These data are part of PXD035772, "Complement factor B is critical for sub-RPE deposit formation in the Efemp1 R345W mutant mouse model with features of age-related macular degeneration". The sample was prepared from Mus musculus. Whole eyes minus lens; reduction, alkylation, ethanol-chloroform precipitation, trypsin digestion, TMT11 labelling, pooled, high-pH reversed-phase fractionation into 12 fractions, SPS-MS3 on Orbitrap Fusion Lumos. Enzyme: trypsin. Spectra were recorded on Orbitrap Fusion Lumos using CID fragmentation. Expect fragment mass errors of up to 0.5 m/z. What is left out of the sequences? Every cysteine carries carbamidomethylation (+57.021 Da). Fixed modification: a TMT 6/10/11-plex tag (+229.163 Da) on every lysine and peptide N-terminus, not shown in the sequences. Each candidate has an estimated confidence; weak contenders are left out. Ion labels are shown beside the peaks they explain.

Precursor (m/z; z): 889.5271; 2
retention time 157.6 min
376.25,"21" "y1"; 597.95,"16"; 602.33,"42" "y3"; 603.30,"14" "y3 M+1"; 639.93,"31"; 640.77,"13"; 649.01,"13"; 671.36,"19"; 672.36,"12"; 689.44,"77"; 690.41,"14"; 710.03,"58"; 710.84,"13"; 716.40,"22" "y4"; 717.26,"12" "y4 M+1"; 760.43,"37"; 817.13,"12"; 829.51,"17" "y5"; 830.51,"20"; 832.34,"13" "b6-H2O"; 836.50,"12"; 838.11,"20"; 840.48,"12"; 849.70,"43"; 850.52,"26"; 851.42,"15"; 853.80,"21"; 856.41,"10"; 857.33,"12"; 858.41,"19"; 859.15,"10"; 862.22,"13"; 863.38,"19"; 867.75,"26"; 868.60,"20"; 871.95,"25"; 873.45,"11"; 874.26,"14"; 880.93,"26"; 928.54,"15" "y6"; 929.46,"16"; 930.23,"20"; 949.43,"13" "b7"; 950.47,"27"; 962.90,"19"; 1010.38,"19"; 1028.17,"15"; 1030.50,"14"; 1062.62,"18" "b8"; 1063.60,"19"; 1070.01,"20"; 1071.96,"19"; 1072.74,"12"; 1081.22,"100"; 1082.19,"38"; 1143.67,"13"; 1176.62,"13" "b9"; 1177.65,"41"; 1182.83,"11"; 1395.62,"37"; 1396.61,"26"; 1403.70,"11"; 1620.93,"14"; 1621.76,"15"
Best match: TFGTTIVINPEK, fairly confident, 90%
Molecular formula: C76[13C]8H138N16[15N]2O23; Precursor error: +0.3 ppm; Bond coverage: 5 of 11; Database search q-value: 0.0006; From protein: Cullin-4A (Cul4a, Q3TCH7); Species: Mus musculus; Neutral mass: 1777.040 Da